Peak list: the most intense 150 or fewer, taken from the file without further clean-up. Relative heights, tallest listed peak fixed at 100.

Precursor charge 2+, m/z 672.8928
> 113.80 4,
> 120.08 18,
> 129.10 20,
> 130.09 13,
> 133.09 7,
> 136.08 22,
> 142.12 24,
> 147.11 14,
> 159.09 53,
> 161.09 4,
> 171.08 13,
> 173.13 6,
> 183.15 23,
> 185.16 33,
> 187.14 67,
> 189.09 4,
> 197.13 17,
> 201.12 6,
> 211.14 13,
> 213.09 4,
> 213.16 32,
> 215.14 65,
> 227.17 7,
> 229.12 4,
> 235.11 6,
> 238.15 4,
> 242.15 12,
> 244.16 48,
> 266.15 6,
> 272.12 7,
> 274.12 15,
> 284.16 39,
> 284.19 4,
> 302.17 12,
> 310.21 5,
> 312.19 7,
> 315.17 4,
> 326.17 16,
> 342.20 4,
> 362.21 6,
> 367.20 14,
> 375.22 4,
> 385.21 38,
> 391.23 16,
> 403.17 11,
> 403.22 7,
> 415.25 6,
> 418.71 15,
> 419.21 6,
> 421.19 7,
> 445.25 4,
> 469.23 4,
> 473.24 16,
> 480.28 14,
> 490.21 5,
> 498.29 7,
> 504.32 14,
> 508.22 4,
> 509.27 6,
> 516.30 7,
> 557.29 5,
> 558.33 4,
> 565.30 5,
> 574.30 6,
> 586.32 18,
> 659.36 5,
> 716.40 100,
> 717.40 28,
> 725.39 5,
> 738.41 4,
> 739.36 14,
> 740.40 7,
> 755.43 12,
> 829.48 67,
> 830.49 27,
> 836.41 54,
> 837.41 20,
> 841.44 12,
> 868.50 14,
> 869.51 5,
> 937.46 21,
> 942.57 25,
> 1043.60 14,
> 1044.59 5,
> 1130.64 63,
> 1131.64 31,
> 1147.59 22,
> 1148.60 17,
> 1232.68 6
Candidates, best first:
* ITSTILPDLFPK | 99%
Calculated mass: 1343.7701 Da
Precursor error: +0.7 ppm
Intensity explained: 58%
Organism: Nezara viridula
Ion assignments: 120.08 Imm-F, 129.10 y1-H2O+, 130.09 y1-NH3+, 147.11 y1+, 161.09 internal TS-CO, 171.08 internal TS-H2O, 183.15 internal LP-CO, 187.14 a2+, 189.09 internal TS, 197.13 b2-H2O+, 201.12 internal DL-CO, 211.14 internal LP, 213.09 internal PD, 215.14 b2+, 227.17 internal IL, 229.12 internal DL, 244.16 y2+, 284.16 b3-H2O+, 302.17 b3+, 326.17 internal LPD, 375.22 a4+, 385.21 b4-H2O+, 391.23 y3+, 403.22 b4+, 415.25 internal STIL, 473.24 internal PDLF, 498.29 b5-H2O+, 504.32 y4+, 516.30 b5+, 716.40 y6+, 717.40 y6+ isotope, 829.48 y7+, 830.49 y7+ isotope, 942.57 y8+, 1130.64 y10+, 1131.64 y10+ isotope
Apparently also in the isolation window: VLVESLNLPLTPTEFSQK/3 at m/z 672.37, with 213.16 b2+, 509.27 y4+, 739.36 y6+, 755.43 b7+, 836.41 y7+, 937.46 y8+, 1147.59 y10+

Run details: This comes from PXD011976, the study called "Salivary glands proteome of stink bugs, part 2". Species: Nezara viridula. Sample conditions: material: salivary glands; sex and stage: mature female; extract: soluble protein extract, trypsin digest. Protein cleavage by trypsin. The experiment used Q Exactive Plus as its mass spectrometer.